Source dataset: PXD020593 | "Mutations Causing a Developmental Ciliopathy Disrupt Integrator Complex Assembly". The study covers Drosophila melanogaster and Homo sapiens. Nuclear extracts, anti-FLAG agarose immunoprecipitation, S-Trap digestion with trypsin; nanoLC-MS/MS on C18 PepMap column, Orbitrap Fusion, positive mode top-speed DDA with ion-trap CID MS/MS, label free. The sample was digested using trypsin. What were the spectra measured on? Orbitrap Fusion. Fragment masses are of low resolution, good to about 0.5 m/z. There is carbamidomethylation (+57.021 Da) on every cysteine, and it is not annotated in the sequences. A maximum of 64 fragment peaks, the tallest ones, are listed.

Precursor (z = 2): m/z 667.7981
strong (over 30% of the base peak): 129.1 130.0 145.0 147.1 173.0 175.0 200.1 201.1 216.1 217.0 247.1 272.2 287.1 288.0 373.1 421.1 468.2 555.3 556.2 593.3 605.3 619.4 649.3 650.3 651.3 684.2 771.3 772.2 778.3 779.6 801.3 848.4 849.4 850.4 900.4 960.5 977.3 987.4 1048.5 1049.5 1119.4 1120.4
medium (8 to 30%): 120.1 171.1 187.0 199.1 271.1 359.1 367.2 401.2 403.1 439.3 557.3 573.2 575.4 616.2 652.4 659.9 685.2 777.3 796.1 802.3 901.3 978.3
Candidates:
1. MDTSESESPVPR	99%
Mods: none
Chemical formula: C53H87N15O23S
Bonds covered: 9 of 11
Neutral mass: 1333.582 Da
Residues whose order the peaks leave open: M1-D2, P9-V10
Ions assigned: 175.0 = y1 | 247.1 = b2 | 272.2 = y2 | 468.2 = y4 | 555.3 = y5 | 684.2 = y6 | 771.3 = y7 | 900.4 = y8 | 987.4 = y9